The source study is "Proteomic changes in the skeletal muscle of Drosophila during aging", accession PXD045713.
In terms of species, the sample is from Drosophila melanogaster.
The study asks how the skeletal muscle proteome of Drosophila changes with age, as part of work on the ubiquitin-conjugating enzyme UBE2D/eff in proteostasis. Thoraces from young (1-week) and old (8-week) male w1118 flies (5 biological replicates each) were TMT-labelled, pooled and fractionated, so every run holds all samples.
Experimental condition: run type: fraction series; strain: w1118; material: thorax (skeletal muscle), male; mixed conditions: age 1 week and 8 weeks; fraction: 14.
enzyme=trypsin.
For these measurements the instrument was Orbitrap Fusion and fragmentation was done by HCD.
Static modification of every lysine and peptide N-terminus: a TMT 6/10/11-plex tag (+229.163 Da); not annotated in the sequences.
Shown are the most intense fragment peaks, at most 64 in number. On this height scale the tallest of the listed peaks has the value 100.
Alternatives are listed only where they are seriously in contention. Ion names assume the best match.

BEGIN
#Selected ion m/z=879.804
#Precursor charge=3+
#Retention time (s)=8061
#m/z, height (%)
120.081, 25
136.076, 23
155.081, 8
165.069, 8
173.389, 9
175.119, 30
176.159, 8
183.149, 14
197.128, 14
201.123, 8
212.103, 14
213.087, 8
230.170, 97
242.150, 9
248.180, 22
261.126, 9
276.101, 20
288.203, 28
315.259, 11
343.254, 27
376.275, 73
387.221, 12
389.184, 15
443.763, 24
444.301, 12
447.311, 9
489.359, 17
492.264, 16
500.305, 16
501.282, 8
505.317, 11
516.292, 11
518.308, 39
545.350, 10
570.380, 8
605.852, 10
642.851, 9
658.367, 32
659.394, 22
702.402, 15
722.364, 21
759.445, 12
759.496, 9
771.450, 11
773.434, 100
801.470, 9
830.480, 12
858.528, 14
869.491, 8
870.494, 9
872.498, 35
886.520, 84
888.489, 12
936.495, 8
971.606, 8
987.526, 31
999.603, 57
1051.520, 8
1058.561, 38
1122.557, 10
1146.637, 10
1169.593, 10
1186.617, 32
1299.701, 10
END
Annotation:
y1 +R	175.119
y4 +PVF	518.308
y6 +GM[Oxidation]	722.364
y8 +TI	936.495
y9 +D	1051.520
y10 +A	1122.557
b1 +L	343.254
b2 +T	444.301
b3 +T	545.350
b4 +N	659.394
b5 +N	773.434
b6 +L	886.520
b7 +L	999.603
b8 +M[Oxidation]	1146.637
y4-NH3	501.282
y6-CH4SO	658.367
y7-CH4SO	771.450
y8-CH4SO	872.498
y9-CH4SO	987.526
y10-CH4SO	1058.561
y11-CH4SO	1186.617
y12-CH4SO	1299.701
b6-NH3	869.491
a1	315.259
a6	858.528
a7	971.606
internal-LM[Oxidation]Q	389.184
imm(F)	120.081
whole tag	230.170
Candidates:
#1 LTTNNLLM[Oxidation]QLQADTIGM[Oxidation]PVFR (99%)
Formula: C112[13C]4H194N29[15N]O35S2
Theoretical neutral mass: 2636.3869 Da
Observed mass: 2636.390 Da
Stretches of unproven order: Q9-Q11, T14-I15, G16-M17, P18-F20